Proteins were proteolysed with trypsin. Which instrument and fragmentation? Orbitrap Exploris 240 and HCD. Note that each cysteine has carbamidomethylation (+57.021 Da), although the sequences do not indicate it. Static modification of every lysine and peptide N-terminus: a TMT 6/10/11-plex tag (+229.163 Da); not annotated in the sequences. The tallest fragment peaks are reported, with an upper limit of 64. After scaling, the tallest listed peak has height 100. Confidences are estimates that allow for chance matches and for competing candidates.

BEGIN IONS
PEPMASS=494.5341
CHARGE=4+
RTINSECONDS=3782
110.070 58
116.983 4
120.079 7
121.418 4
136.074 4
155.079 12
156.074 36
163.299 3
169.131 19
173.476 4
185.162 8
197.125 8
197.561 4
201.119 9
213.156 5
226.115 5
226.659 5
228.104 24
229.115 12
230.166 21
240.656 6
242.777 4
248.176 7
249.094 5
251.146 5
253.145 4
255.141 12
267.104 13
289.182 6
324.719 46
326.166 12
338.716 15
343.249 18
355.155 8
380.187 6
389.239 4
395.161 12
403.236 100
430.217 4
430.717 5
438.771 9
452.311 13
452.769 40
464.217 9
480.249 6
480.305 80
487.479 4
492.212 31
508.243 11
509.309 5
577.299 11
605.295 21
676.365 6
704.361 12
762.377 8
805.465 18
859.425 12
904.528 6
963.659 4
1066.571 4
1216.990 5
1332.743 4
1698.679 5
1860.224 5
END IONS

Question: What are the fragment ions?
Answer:
m/z 403.236: b5++
m/z 480.305: b2
m/z 110.070: imm(H)
m/z 452.769: b6++
m/z 156.074: y1
m/z 492.212: internal PGAEH
m/z 605.295: internal PGAEHI
m/z 230.166: tag ion
m/z 169.131: internal PV-CO
m/z 805.465: b5
m/z 343.249: b1
m/z 338.716: b4++
m/z 267.104: internal EH
m/z 452.311: a2
m/z 326.166: internal PVE
m/z 395.161: internal GAEH
m/z 155.079: internal PG
m/z 859.425: y8
m/z 255.141: y2
m/z 229.115: internal VE
m/z 201.119: internal VE-CO
m/z 197.125: internal PV
m/z 762.377: y7
m/z 185.162: internal VL-CO
m/z 355.155: internal PGAE
m/z 380.187: internal EHI
m/z 289.182: b3++
m/z 904.528: b6
m/z 240.656: b2++
m/z 226.115: internal PGA
m/z 251.146: internal HI
m/z 509.309: b7++
m/z 213.156: internal VL
m/z 249.094: internal EH-H2O
m/z 430.717: y8++ isotope
m/z 253.145: y4++
m/z 430.217: y8++

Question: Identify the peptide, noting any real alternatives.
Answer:
* IHPVEVLVPGAEHIVH | 99%

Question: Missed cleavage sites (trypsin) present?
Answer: No.

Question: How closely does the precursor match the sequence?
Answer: The expected m/z is 494.5386, making the error -9.1 ppm.

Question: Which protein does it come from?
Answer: Neural cell adhesion molecule L1-like protein (Chl1, P70232), residues 1032 to 1047.